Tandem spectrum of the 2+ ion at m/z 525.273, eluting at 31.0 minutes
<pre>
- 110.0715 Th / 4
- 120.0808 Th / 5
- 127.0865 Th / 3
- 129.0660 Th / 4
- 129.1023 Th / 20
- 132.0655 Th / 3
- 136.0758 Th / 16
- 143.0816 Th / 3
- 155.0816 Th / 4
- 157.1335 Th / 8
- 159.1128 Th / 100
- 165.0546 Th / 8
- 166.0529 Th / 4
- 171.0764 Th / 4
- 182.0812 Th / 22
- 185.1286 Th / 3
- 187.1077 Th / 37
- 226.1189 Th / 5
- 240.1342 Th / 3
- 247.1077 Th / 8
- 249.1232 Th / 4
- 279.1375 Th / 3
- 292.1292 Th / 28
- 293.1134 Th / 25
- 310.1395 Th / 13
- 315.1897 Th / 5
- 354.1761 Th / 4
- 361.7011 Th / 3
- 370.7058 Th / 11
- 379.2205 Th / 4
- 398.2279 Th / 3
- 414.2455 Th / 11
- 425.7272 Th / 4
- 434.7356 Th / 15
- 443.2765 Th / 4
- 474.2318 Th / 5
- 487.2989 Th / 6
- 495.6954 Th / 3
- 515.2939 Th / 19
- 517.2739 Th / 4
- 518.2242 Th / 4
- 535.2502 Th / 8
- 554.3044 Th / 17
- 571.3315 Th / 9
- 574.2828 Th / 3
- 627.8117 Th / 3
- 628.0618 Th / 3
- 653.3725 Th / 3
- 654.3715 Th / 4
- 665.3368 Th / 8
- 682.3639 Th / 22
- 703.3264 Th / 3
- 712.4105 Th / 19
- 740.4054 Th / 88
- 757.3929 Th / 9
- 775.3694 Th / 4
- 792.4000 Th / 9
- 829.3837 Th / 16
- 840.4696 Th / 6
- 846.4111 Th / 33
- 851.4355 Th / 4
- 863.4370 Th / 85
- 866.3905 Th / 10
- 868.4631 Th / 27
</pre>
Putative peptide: SVARTPQQY - 99%
Calculated mass: 1048.5302 Da
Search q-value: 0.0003
Source protein: Ecto-ADP-ribosyltransferase 4 (ART4, Q93070)
Protein's organism: Homo sapiens
Stretches of unproven order: S1-V2, P6-Q7
Labelled peaks:
159.11 a2
740.41 b7
863.44 y7
187.11 b2
846.41 y7-NH3
292.13 y2-H2O
868.46 b8
293.11 y2-NH3
182.08 y1
712.41 a7
515.29 b5
136.08 immonium Y
434.74 b8 2+
310.14 y2
370.71 b7 2+
414.25 b4
792.40 y6
535.25 y4
840.47 a8
487.30 a5
226.12 int. PQ
518.22 y4-NH3
775.37 y6-NH3
851.44 b8-NH3
425.73 b8-H2O 2+
354.18 int. PQQ
240.13 b3-H2O
361.70 b7-H2O 2+

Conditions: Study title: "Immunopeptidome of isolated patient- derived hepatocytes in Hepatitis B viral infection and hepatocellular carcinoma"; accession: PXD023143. Sample species: Homo sapiens. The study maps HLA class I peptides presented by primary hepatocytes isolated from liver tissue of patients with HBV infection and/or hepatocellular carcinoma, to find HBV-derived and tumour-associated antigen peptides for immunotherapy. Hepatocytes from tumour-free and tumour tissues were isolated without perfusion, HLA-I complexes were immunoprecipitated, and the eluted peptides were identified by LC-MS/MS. Recorded for this sample: extract: HLA-I bound peptides (immunoprecipitation). Digestion: none; peptides measured without protease treatment. Mass spectrometer Orbitrap Fusion Lumos, fragmentation HCD.